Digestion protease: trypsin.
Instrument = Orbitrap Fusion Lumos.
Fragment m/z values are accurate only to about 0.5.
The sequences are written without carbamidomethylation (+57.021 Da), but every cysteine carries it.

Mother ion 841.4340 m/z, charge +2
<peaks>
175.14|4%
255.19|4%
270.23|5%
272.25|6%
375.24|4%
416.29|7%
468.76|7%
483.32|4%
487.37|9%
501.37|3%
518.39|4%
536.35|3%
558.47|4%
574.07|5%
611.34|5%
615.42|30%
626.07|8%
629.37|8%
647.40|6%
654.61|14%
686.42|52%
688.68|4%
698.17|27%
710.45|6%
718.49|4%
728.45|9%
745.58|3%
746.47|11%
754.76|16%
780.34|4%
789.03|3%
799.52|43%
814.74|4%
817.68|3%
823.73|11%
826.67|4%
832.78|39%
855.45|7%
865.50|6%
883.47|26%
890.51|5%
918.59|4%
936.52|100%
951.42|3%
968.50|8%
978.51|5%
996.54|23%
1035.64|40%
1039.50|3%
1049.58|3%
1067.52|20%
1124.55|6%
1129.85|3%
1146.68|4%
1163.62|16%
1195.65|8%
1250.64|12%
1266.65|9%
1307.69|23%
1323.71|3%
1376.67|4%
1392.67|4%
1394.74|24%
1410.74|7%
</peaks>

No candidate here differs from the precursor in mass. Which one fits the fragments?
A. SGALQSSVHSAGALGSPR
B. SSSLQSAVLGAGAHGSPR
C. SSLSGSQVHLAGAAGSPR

Option C.

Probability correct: 99%
Matched peaks: [(255.19, "y2-NH3"), (270.23, "b3-H2O"), (272.25, "y2"), (375.24, "b4"), (416.29, "y4"), (468.76, "y10^2"), (487.37, "y5"), (501.37, "b6-H2O"), (518.39, "y11^2"), (558.47, "y6"), (615.42, "y7"), (626.07, "y13^2"), (629.37, "b7-H2O"), (647.40, "b7"), (654.61, "y14^2"), (686.42, "y8"), (698.17, "y15^2"), (718.49, "a8"), (728.45, "b8-H2O"), (746.47, "b8"), (754.76, "y16^2 or b17^2"), (799.52, "y9"), (832.78, "precursor-H2O^2"), (855.45, "a9"), (865.50, "b9-H2O"), (883.47, "b9"), (918.59, "y10-H2O"), (936.52, "y10"), (968.50, "a10"), (978.51, "b10-H2O"), (996.54, "b10"), (1035.64, "y11"), (1049.58, "b11-H2O"), (1067.52, "b11"), (1124.55, "b12"), (1146.68, "y12-NH3"), (1163.62, "y12"), (1195.65, "b13"), (1250.64, "y13"), (1266.65, "b14"), (1307.69, "y14"), (1323.71, "b15"), (1376.67, "y15-H2O"), (1392.67, "b16-H2O"), (1394.74, "y15"), (1410.74, "b16")]